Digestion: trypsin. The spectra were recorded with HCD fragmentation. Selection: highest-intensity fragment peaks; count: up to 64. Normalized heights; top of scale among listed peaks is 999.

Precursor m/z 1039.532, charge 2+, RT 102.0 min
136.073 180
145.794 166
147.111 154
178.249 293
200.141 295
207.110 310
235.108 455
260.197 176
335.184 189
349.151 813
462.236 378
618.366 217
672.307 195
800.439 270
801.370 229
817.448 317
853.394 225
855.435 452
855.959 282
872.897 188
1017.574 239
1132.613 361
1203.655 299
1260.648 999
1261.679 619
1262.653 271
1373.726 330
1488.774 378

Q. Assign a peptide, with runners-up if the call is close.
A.
- AYNLQDLGADTVQANLMLK	99%

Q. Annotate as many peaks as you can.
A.
imm(Y)	136.073
y1	147.111
a2	207.110
b2	235.108
y2	260.197
b3	349.151
b4	462.236
y5	618.366
y7-NH3	800.439
b7-NH3	801.370
y7	817.448
y9	1017.574
y10	1132.613
y11	1203.655
y12	1260.648
y13	1373.726
y14	1488.774

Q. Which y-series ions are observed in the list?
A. y1, y2, y5, y7, y9, y10, y11, y12, y13 and y14.

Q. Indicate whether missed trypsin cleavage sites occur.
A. No missed sites.

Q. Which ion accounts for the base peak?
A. The peak at m/z 1260.648 is assigned to y12, which represents the last 12 residues (GADTVQANLMLK), charge 1+.